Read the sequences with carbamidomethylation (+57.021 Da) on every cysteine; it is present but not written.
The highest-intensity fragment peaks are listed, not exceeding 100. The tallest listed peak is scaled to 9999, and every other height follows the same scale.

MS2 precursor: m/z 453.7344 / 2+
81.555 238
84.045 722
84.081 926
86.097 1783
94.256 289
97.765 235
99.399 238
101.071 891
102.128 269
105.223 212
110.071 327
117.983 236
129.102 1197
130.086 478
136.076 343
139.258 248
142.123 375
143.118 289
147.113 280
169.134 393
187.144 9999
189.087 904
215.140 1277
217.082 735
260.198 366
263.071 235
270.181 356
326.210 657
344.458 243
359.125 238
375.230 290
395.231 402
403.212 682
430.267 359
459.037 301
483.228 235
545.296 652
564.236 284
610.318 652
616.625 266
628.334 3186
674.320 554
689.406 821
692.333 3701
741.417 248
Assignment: LTW[Oxidation]DN[Deamidated]LK [very strong]
Modified residues: oxidation on W3 and deamidation on N5 | Formula: C41H63N9O14 | Error: +5.3 ppm | Order not shown by the fragments: L1-T2, W3-N5
Fragment ions:
* 84.081 = imm. K-NH3
* 86.097 = imm. L/I
* 129.102 = y1-H2O
* 130.086 = y1-NH3
* 147.113 = y1
* 187.144 = a2
* 215.140 = b2
* 260.198 = y2
* 674.320 = y5-H2O
* 692.333 = y5

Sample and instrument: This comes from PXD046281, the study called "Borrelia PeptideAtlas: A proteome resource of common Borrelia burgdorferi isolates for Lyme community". The analysed material came from Borreliella burgdorferi. Conditions of this sample: run type: fraction series; strain: B31-5A4; extract: total proteome, high pH reversed-phase fractionation; fraction: fraction 2.